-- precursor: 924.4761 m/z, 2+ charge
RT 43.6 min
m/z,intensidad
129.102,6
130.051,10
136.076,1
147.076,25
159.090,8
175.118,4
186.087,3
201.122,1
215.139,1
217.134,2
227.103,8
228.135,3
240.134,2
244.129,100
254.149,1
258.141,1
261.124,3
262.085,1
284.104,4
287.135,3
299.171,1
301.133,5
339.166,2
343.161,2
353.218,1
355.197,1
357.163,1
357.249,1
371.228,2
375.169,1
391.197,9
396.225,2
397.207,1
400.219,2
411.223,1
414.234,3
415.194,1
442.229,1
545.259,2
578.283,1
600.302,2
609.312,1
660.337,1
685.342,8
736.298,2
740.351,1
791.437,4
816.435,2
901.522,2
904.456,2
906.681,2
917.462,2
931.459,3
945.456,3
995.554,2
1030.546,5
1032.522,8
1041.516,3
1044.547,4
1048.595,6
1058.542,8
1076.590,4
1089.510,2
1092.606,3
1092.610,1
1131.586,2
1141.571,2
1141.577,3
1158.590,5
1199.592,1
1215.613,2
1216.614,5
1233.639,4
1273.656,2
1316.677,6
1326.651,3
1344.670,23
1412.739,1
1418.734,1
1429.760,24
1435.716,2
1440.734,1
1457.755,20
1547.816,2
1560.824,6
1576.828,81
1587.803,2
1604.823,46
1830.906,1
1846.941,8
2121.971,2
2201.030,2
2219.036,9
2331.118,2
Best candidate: WNIDRPYLTGQLFPQ
Chance of being right: 99%
Mods: none
Calculated monoisotopic mass: 1846.9366 Da
Matched intensity: 76%
Cleavages seen: 9 of 14
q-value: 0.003
Neutral mass: 1846.938 Da
Termini: one end was not made by the enzyme
What each peak is:
| m/z | ion |
|---|---|
| 244.129 | y2 |
| 1576.828 | a13 |
| 1604.823 | b13 |
| 147.076 | y1 |
| 1429.760 | a12 |
| 1344.670 | b11 |
| 1457.755 | b12 |
| 130.051 | y1-NH3 |
| 391.197 | y3 |
| 1058.542 | b8 |
| 227.103 | y2-NH3 |
| 159.090 | immonium W |
| 685.342 | b5 |
| 1316.677 | a11 |
| 301.133 | b2 |
| 1030.546 | a8 |
| 1216.614 | b10 |
| 284.104 | b2-NH3 |
| 945.456 | b7 |
| 186.087 | internal GQ |
| 287.135 | internal TGQ |
| 1326.651 | b11-H2O |
| 1141.577 | b9-H2O |
| 1041.516 | b8-NH3 |
| 228.135 | internal NI |
| 261.124 | internal PY |
| 343.161 | internal NID |
| 1547.816 | y13 |
| 400.219 | internal LTGQ |
| 600.302 | b10-NH3++ |
| 917.462 | a7 |
| 1587.803 | b13-NH3 |
| 1440.734 | b12-NH3 |
| 660.337 | internal PYLTGQ |
| 299.171 | internal GQL |
| 215.139 | internal LT |
| 136.076 | immonium Y |
| 1199.592 | b10-NH3 |

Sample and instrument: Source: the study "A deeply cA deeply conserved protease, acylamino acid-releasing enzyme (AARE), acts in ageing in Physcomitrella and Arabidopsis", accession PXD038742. Protonema extracts; anti-GFP (GFP-Trap) immunoprecipitation of Citrine-tagged AARE; SDS-PAGE band excision or on-bead trypsin digestion, C18 StageTips; nanoLC-MS/MS on Orbitrap Q Exactive Plus; Mascot and MaxQuant label-free quantification. The proteins underwent trypsin digestion.